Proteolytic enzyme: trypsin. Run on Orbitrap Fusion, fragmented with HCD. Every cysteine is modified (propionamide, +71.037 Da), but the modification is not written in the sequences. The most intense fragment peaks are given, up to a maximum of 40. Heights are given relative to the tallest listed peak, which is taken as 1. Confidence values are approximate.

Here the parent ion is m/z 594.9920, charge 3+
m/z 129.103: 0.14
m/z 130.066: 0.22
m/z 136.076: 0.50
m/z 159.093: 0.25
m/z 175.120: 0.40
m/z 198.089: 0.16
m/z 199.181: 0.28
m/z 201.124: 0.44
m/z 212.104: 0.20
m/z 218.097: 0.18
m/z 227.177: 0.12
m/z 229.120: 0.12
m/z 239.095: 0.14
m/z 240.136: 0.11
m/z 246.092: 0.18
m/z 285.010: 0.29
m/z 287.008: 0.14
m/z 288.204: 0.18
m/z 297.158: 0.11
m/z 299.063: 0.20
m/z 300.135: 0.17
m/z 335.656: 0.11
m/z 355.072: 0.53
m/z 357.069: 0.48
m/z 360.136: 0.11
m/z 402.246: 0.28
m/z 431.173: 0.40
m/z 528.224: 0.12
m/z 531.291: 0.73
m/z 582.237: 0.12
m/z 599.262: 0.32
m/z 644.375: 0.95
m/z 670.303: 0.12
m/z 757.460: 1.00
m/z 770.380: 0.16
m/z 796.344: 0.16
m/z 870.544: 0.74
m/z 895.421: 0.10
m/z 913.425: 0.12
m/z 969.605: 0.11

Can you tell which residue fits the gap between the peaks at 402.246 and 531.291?
The two peaks differ by 129.045; this matches glutamate (E), residue mass 129.043.

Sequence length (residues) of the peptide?
17 residues.

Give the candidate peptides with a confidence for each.
ACANPAAGSVILLENLR (very high)

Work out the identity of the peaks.
175.120 [y1] | 199.181 [IL-CO internal] | 212.104 [NP internal] | 218.097 [a2] | 227.177 [IL internal] | 240.136 [PAA internal] | 246.092 [b2] | 288.204 [y2] | 297.158 [PAAG internal] | 360.136 [CAN internal] | 402.246 [y3] | 431.173 [b4] | 528.224 [b5] | 531.291 [y4] | 582.237 [b6-NH3] | 599.262 [b6] | 644.375 [y5] | 670.303 [b7] | 757.460 [y6] | 796.344 [b9-H2O] | 870.544 [y7] | 895.421 [b10-H2O] | 913.425 [b10] | 969.605 [y8]

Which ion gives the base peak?
The peak at m/z 757.460 belongs to y6, i.e. the last 6 residues (LLENLR), charge 1+.

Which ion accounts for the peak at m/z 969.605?
The peak at m/z 969.605 is the ion y8, which here means the last 8 residues (VILLENLR), charge 1+.

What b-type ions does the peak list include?
b2, b4, b5, b6, b7 and b10.

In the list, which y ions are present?
y1, y2, y3, y4, y5, y6, y7 and y8.